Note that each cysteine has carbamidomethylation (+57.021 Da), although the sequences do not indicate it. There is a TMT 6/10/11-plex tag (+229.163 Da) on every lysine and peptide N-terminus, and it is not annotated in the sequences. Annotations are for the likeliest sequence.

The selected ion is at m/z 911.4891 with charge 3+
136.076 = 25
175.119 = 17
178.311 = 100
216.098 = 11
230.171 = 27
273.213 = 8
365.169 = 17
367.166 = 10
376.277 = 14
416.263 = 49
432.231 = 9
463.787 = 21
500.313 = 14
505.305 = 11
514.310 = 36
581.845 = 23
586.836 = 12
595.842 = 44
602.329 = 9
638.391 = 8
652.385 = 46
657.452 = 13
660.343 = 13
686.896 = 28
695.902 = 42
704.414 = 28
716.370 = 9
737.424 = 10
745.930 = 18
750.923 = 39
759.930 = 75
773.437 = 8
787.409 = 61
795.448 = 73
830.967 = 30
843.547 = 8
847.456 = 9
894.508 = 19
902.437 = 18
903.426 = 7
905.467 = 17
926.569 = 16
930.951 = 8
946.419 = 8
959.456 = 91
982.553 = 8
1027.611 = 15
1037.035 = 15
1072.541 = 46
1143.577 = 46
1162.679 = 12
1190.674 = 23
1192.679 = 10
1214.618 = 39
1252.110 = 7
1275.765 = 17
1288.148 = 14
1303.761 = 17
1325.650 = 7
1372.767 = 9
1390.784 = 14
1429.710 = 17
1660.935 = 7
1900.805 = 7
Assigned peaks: 175.12: y1 +R; 416.26: y4 +AIG; 602.33: y6 +AD; 716.37: y7 +N; 787.41: y8 +A; 902.44: y9 +D; 959.46: y10 +G; 1072.54: y11 +L; 1143.58: y12 +A; 1214.62: y13 +A; 1429.71: y15 +SQ; 926.57: b6; 463.79: b6(2+); 1027.61: b7 +T; 514.31: b7(2+); 1190.67: b8 +Y; 595.84: b8(2+); 1303.76: b9 +L; 652.39: b9(2+); 1390.78: b10 +S; 695.90: b10(2+); 759.93: b11(2+) +Q; 795.45: b12(2+) +A; 1660.94: b13 +A; 830.97: b13(2+); 1325.65: y14-NH3; 505.31: b7-H2O(2+); 586.84: b8-H2O(2+); 686.90: b10-H2O(2+); 750.92: b11-H2O(2+); 1162.68: a8; 1275.77: a9; 216.10: int. SQ; 136.08: imm(Y); 230.17: cleaved tag
Interpretation: RVQLAETYLSQAALGDANADAIGR (99%)
Mods: only the fixed ones
Formula: C114[13C]4H195N34[15N]O39
Matched intensity: 70%
Bond coverage: 15 of 23
Precursor neutral mass: 2731.445 Da
Order taken from the database: R1-E6, A19-D20, A21-G23

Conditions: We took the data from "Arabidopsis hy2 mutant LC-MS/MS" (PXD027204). Source organism: Arabidopsis thaliana. The study asks how the phytochromobilin synthase gene HY2 takes part in the salt stress response of Arabidopsis. Seedlings of wild type (Col-4) and the hy2 mutant were treated with 200 mM NaCl or water (mock) for 5 h. Proteins were compared by TMT6-labelled quantitative proteomics with peptide pre-fractionation. Recorded for this sample: strain: Col-4; material: seedlings; genotype: wild type; medium: half-strength Murashige and Skoog, 1% sucrose, agar; fraction: 5. Proteolysis: trypsin. The fragmentation method was HCD, and the measurements were made on Orbitrap Fusion Lumos.